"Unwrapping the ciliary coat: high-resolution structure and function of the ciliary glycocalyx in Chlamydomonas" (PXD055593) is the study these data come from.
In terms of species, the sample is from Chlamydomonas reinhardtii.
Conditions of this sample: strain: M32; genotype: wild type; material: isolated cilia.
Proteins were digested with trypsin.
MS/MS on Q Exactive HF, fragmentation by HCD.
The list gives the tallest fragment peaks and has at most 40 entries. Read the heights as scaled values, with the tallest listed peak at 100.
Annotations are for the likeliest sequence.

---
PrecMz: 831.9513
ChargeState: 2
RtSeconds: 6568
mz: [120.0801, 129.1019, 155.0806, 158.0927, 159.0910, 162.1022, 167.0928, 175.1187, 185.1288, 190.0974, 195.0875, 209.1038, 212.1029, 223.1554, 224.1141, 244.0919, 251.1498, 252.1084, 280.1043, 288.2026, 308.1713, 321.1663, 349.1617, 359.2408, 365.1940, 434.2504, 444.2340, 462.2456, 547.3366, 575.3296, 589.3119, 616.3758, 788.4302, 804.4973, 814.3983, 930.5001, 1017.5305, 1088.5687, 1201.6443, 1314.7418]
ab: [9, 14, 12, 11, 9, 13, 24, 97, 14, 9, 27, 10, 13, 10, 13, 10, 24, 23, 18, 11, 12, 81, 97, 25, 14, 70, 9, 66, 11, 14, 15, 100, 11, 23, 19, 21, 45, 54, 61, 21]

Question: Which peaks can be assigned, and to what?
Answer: y1 +R 175.1187, y2 +L 288.2026, y3 +A 359.2408, y6 +GTV 616.3758, y10 930.5001, y11 +S 1017.5305, y12 +A 1088.5687, y13 +L 1201.6443, y14 +L 1314.7418, b2 +PG 155.0806, b3 +G 212.1029, b4 +H 349.1617, b5 +L 462.2456, b6 +L 575.3296, y1-NH3 158.0927, b5-H2O 444.2340, a4 321.1663, a5 434.2504, a6 547.3366, GH-CO internal 167.0928, LA internal 185.1288, GH internal 195.0875, HL-CO internal 223.1554, ADG internal 244.0919, HL internal 251.1498, GGH internal 252.1084, GHL internal 308.1713, GGHL internal 365.1940

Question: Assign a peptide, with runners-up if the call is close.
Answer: PGGHLLASGAADGTVALR (99%)

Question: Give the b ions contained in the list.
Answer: b2, b3, b4, b5 and b6.

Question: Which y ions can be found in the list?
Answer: y1, y2, y3, y6, y10, y11, y12, y13 and y14.